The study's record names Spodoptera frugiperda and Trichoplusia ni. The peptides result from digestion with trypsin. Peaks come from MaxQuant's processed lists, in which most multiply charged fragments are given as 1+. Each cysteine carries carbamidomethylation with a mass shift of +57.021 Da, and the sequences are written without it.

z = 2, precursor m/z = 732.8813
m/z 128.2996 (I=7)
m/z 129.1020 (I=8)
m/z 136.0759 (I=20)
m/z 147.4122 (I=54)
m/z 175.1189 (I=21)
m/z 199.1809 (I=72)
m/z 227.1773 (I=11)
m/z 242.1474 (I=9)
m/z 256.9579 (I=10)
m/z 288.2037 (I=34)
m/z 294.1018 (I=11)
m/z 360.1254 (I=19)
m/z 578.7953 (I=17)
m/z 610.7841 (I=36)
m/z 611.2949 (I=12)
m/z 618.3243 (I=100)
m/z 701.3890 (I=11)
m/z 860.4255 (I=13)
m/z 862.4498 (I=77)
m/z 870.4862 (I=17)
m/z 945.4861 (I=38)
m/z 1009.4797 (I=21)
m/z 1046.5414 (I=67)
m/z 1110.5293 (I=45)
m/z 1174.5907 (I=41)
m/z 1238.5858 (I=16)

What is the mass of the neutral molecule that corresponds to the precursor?
It comes to 1463.748 Da, via (m/z − 1.00728) × 2.

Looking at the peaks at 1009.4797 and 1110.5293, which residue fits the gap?
A gap of 101.0496 fits threonine (T), residue mass 101.0477.

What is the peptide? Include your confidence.
LIQTM(ox)MLSNELR
Reliability: near certain
Alternative assignments: none in contention

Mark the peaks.
175.12: y1
288.20: y2
618.32: y5
862.45: y7
1009.48: y8
1110.53: y9
1238.59: y10
227.18: b2
945.49: y8-CH4SO
1174.59: y10-CH4SO
610.78: y10-H2O++
611.29: y10-NH3++
199.18: a2

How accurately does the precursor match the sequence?
We calculate m/z 732.8811, so the error is +0.3 ppm.

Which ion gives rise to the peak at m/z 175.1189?
The ion y1 gives the peak at m/z 175.1189; it corresponds to the last residue (R), charge 1+.

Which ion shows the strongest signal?
mz=618.3243; ion=y5; description=the last 5 residues (SNELR), charge 1+

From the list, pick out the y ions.
y1, y2, y5, y7, y8, y9 and y10.